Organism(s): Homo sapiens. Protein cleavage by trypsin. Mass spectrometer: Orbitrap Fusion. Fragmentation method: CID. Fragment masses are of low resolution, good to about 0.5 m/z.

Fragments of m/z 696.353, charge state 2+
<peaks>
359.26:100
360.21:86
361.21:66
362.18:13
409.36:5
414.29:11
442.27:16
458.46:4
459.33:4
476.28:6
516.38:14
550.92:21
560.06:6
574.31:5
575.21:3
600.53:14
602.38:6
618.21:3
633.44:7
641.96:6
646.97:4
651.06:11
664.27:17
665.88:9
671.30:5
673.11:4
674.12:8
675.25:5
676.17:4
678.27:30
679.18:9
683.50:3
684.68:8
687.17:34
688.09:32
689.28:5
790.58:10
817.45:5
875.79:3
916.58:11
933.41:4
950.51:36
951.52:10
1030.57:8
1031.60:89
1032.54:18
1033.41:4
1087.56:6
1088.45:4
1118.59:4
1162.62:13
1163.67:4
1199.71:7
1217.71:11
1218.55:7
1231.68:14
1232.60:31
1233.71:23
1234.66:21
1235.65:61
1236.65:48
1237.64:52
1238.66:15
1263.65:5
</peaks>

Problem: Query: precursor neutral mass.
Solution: Computed: 1390.691 Da. Method: (m/z − 1.00728) × 2.

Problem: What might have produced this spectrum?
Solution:
  [TMTpro]-HC[Carbamidomethyl]SQVDSVR, very high

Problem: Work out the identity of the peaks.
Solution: {"y4": 476.28, "y7": 790.58, "y8": 950.51, "b1": 442.27, "b2": 602.38, "b4": 817.45, "b5": 916.58, "b6": 1031.60, "b6++": 516.38, "b7": 1118.59, "b8": 1217.71, "y8-NH3": 933.41, "b3-H2O": 671.30, "b8-H2O": 1199.71, "a1": 414.29, "a2": 574.31, "p-H2O++": 687.17, "y8 iso1": 951.52, "b6 iso1": 1032.54, "b8 iso1": 1218.55}